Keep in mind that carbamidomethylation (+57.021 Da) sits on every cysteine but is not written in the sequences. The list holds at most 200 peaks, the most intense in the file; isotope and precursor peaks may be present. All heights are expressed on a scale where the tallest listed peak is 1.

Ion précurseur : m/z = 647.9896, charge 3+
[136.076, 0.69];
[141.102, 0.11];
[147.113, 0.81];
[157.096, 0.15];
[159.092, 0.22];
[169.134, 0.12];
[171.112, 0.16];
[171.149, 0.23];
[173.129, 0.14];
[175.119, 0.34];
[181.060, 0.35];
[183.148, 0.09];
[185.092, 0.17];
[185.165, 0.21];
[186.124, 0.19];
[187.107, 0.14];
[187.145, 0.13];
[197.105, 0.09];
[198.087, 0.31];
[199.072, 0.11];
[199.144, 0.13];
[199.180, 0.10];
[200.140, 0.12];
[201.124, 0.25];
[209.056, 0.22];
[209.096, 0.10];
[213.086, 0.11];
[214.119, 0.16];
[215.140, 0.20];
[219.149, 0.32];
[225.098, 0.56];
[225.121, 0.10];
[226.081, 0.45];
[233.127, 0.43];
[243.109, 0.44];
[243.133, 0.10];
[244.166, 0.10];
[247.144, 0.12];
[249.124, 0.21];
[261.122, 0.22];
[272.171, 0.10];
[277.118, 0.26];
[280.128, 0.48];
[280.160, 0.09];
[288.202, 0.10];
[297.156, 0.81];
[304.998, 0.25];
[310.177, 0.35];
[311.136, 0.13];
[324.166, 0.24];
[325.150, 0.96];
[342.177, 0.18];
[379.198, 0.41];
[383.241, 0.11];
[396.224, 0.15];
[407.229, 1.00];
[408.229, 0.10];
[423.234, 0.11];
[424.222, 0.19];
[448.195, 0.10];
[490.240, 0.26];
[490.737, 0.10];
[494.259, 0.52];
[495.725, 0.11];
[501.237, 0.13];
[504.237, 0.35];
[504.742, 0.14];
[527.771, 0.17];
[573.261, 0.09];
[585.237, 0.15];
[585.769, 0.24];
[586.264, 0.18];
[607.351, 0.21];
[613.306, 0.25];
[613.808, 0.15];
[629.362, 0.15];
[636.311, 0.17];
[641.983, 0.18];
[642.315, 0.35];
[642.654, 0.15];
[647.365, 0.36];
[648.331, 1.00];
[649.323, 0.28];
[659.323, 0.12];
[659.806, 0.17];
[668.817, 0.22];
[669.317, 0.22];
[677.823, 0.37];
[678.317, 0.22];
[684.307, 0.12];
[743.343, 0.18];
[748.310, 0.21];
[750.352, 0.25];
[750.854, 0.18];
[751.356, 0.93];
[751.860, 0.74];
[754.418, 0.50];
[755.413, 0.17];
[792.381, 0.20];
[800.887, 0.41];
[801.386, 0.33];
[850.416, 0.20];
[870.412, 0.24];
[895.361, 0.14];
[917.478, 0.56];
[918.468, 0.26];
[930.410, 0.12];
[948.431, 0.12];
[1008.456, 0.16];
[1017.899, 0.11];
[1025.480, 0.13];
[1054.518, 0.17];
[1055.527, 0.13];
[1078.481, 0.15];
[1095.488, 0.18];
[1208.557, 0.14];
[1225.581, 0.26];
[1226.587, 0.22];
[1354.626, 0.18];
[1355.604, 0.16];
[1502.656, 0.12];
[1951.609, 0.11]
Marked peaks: 136.076 Y immonium, 147.113 y1, 157.096 internal SP-CO, 171.149 internal VV-CO, 173.129 internal LS-CO, 185.092 internal SP, 186.124 internal NV-CO, 199.144 internal VV, 201.124 internal LS, 214.119 internal NV, 219.149 internal VF-CO, 225.098 b2-H2O, 226.081 b2-NH3, 233.127 internal PY-CO, 243.109 b2, 247.144 internal VF, 249.124 internal FE-CO, 261.122 internal PY, 277.118 internal FE, 310.177 y2, 311.136 internal YF, 324.166 b3-H2O, 325.150 b3-NH3, 342.177 b3, 407.229 y3, 408.229 y3 isotope, 423.234 b4-H2O, 424.222 b4-NH3, 448.195 internal HYF, 494.259 y4, 504.237 b9-H2O^2, 504.742 b9-H2O^2 isotope, 527.771 y8^2, 585.769 b10-H2O^2, 607.351 y5, 613.306 y10^2, 613.808 y10^2 isotope, 641.983 parent-H2O^3, 642.315 parent-NH3^3, 642.654 parent-NH3^3 isotope, 659.806 b11-NH3^2, 668.817 y11-H2O^2, 669.317 y11-NH3^2, 677.823 y11^2, 751.356 y12^2, 751.860 y12^2 isotope, 754.418 y6, 792.381 y13-NH3^2, 800.887 y13^2, 801.386 y13^2 isotope, 850.416 y14^2, 870.412 b8-H2O, 917.478 y7, 1008.456 b9-NH3, 1025.480 b9, 1054.518 y8, 1055.527 y8 isotope, 1208.557 y10-NH3, 1225.581 y10, 1226.587 y10 isotope, 1354.626 y11
Sequence: QNVVFEGNHYFLSPYK (prob. 99%)
Mods: none
Elemental formula: C92H128N22O25
Explained intensity: 61%
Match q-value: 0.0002
Measured neutral mass: 1940.947 Da

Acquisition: The protease used was trypsin. Acquired on Q Exactive HF-X with HCD.